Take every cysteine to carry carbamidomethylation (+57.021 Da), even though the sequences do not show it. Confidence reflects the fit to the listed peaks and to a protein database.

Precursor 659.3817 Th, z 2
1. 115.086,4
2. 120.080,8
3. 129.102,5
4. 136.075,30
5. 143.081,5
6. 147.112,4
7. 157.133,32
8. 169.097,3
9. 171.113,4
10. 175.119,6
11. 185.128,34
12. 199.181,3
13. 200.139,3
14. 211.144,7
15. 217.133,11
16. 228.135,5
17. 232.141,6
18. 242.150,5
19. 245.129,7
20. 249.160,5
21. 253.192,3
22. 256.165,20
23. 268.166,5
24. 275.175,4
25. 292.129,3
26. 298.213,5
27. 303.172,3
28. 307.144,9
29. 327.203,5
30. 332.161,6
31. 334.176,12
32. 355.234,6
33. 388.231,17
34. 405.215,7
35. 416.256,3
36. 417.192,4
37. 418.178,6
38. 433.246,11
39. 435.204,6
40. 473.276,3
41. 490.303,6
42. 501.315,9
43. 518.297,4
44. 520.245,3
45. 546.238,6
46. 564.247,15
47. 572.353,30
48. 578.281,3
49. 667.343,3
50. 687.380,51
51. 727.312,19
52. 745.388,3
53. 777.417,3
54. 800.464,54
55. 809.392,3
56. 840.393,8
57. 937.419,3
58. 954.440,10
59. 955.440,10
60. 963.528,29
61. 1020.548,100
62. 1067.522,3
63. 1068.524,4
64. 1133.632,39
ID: ALLGYLDALGVGR
Confidence: confident, 99%
Also possible: none close
Molecular formula: C60H100N16O17
Precursor error: +2.7 ppm
Matched intensity: 64%
Protein's organism: Toxoplasma gondii
Order not fixed by the main ion series: A1-L2, G10-V11
Annotated peaks:
136.075	imm Y
157.133	a2+
171.113	int(LG)
175.119	y1+
185.128	b2+
232.141	y2+
242.150	int(ALG)
298.213	b3+
334.176	int(LGY)
355.234	b4+
388.231	y4+
490.303	a5+
501.315	y5+
518.297	b5+
572.353	y6+
687.380	y7+
800.464	y8+
963.528	y9+
1020.548	y10+
1133.632	y11+
Looks chimeric with: AALAPFSSYLNLYEQCK, 3+, precursor 658.99. Ions: b2+ 143.081, y1+ 147.112, b3+ 256.165, y2+ 307.144, b4+ 327.203, y3+ 435.204, y4+ 564.247, y5+ 727.312, b8+ 745.388, y6+ 840.393, y7+ 954.440, y8+ 1067.522

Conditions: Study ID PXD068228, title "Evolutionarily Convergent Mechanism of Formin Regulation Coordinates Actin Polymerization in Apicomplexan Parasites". This one is from Toxoplasma gondii ME49. The sample: strain: ME49; extract: in-gel tryptic digest. Digestion was done with trypsin. These spectra were measured on Orbitrap Eclipse.